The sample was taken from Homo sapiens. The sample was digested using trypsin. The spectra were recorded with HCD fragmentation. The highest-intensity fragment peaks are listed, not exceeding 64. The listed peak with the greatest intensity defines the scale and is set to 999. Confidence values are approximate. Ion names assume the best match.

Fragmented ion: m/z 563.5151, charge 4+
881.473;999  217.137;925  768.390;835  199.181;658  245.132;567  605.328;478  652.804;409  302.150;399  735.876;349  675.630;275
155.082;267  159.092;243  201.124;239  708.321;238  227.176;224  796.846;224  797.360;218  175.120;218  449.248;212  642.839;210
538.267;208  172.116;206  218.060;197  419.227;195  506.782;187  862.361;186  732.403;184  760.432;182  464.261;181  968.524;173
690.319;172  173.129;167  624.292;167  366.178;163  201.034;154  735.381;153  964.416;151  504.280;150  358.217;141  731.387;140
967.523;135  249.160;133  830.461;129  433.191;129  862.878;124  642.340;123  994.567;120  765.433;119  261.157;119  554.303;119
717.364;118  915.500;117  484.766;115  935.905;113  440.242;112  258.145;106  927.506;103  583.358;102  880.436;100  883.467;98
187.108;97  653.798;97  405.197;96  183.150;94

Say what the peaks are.
261.157,y(3) +GGK
419.227,y(5) +GT
538.267,y(10)^2
624.292,y(12)^2 +GD
652.804,y(13)^2 +G
796.846,y(15)^2 +C(+57.02)Q
862.361,y(16)^2 +M
935.905,y(17)^2 +F
964.416,y(18)^2 +G
675.630,y(19)^3 +P
227.176,b(2) +II
187.108,y(2)-17
708.321,y(14)-17^2
199.181,a(2)
302.150,int. PGF
433.191,int. PGFM

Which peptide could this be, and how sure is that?
1. IIPGFMC(+57.02)QGGDFTRHN(+0.98)GTGGK: 0.95